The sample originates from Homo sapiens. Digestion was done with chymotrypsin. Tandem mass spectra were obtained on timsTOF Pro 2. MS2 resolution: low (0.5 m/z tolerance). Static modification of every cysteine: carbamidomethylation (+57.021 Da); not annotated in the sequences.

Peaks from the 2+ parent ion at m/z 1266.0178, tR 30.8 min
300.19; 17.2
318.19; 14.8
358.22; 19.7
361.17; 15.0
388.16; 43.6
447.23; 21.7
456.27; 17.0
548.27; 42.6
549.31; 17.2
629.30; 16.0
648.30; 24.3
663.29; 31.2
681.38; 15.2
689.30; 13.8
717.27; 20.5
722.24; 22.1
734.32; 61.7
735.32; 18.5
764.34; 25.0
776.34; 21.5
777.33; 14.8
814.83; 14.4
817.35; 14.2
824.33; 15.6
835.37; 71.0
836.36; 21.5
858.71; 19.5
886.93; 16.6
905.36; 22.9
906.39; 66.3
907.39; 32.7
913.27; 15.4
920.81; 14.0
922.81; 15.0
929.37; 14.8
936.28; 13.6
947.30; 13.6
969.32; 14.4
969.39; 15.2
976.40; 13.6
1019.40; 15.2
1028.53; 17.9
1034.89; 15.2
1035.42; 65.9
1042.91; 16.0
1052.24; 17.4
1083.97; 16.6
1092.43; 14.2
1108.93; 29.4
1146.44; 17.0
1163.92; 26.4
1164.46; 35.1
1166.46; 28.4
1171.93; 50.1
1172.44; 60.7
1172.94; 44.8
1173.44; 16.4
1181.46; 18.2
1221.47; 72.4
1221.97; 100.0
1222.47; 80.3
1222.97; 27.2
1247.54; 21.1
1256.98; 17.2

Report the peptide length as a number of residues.
Peptide length = 22 residues.

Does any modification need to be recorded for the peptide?
The answer is no.

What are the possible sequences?
QQYQDATAEEGEFEEEAEEEVA
Estimated probability: 99%
Close rivals: none

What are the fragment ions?
300.19 y(3)-H2O, 318.19 y(3), 447.23 y(4), 548.27 b(4), 549.31 b(4) M+1, 629.30 y(6)-H2O, 663.29 b(5), 717.27 b(6)-NH3, 734.32 b(6), 735.32 b(6) M+1, 776.34 y(7), 817.35 b(7)-H2O, 835.37 b(7), 836.36 b(7) M+1, 905.36 y(8), 906.39 b(8), 907.39 b(8) M+1, 1035.42 b(9), 1146.44 b(10)-H2O, 1164.46 b(10), 1181.46 y(10), 1221.47 b(11), 1256.98 precursor-H2O++

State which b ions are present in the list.
b4, b5, b6, b7, b8, b9, b10 and b11.

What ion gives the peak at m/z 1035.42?
The peak at m/z 1035.42 belongs to b(9), i.e. the first 9 residues (QQYQDATAE), charge 1+.

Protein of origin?
Tubulin beta-4A chain (TUBB4A, P04350), residues 423 to 444.